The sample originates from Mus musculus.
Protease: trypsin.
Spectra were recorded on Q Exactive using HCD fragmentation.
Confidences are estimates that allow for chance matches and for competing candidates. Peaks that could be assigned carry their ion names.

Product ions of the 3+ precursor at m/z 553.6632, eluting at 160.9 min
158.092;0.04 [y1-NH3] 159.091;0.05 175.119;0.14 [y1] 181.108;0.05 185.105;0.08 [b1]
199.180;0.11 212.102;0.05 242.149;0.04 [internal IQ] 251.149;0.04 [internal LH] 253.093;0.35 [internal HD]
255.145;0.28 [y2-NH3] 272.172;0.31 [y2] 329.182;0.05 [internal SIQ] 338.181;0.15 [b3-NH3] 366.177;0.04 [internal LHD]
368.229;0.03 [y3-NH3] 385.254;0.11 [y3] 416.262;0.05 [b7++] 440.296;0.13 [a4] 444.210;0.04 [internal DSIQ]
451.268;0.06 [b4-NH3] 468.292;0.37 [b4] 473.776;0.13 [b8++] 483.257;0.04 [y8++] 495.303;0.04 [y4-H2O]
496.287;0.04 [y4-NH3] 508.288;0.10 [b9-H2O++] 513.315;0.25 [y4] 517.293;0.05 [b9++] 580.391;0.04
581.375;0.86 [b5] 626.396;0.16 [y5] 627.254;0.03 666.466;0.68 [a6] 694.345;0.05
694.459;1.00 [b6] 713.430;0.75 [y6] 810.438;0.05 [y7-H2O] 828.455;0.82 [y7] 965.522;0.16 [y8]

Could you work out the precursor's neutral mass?
Neutral mass: 1657.968 Da; formula: (m/z − 1.00728) × 3.

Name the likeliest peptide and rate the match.
[+27.9949]-RLGLLLHDSIQIPR [probable]

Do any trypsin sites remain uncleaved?
Yes, 1: after R1.

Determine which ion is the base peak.
Peak at m/z 694.459, assigned b6: the first 6 residues (RLGLLL), charge 1+.

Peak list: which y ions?
y1, y2, y3, y4, y5, y6, y7 and y8.

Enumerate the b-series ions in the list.
b1, b4, b5, b6, b7, b8 and b9.